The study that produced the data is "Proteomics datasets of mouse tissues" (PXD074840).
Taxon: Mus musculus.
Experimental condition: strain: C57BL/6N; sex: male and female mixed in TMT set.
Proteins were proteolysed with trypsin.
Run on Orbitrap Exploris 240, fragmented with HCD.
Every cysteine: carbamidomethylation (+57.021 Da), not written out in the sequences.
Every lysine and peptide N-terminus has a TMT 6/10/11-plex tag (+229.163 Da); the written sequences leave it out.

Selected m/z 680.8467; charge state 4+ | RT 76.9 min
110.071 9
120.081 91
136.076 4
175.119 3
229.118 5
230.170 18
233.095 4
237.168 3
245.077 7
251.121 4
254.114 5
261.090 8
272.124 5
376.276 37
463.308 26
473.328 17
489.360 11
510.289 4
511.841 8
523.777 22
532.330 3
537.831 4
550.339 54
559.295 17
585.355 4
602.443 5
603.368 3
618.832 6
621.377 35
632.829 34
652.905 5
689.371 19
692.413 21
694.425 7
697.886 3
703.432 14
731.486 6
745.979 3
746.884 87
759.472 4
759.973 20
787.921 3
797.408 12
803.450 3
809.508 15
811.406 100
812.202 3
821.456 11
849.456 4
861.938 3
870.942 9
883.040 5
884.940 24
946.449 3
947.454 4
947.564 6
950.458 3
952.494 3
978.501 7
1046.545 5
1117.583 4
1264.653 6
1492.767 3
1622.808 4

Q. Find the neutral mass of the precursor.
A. 2719.358 Da, calculated as (m/z − 1.00728) × 4.

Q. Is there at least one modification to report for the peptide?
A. No, none to report.

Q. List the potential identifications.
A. {"VRGPEYDAFLDEFMEAASSK": 0.99}

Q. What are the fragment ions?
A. 811.406 -> b12++ | 120.081 -> imm. F | 746.884 -> b11++ | 550.339 -> y3 | 376.276 -> y1 | 621.377 -> y4 | 632.829 -> b9++ | 463.308 -> y2 | 884.940 -> b13++ | 523.777 -> b7++ | 692.413 -> y5 | 689.371 -> b10++ | 230.170 -> intact tag | 559.295 -> b8++ | 821.456 -> y6 | 261.090 -> internal ME | 245.077 -> internal DE | 1264.653 -> b9 | 1046.545 -> b7 | 254.114 -> internal EAA-H2O | 229.118 -> internal LD | 272.124 -> internal EAA | 136.076 -> imm. Y | 1117.583 -> b8 | 233.095 -> internal ME-CO | 1492.767 -> b11 | 952.494 -> y7 | 950.458 -> b14++ | 803.450 -> y6-H2O | 603.368 -> y4-H2O | 532.330 -> y3-H2O

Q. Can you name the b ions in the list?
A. b7, b8, b9, b10, b11, b12, b13 and b14.

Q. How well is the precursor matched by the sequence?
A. The deviation from the calculated m/z of 680.8465 is +0.3 ppm.